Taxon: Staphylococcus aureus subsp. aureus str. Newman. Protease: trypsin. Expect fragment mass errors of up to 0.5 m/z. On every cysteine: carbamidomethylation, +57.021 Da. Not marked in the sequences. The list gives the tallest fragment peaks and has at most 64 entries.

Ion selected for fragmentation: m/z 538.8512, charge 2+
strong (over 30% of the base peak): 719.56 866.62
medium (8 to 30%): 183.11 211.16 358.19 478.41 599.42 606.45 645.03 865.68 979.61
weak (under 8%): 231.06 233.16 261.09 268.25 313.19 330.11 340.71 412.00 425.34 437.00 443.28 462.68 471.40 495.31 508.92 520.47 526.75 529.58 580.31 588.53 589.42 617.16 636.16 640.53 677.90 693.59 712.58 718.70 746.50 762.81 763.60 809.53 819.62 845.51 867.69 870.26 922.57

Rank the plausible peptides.
PLFLQPILK(+8) (prob. 0.99)

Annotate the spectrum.
183.11 a2; 211.16 b2; 268.25 y2; 358.19 b3; 443.28 a4; 471.40 b4; 478.41 y4; 588.53 y5-H2O; 589.42 y5-NH3; 599.42 b5; 606.45 y5; 719.56 y6; 809.53 b7; 866.62 y7; 867.69 y7 iso1; 922.57 b8; 979.61 y8

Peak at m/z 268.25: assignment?
The ion y2 accounts for m/z 268.25: the last 2 residues (LK), charge 1+.

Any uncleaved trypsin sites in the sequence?
No missed sites.

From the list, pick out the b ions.
b2, b3, b4, b5, b7 and b8.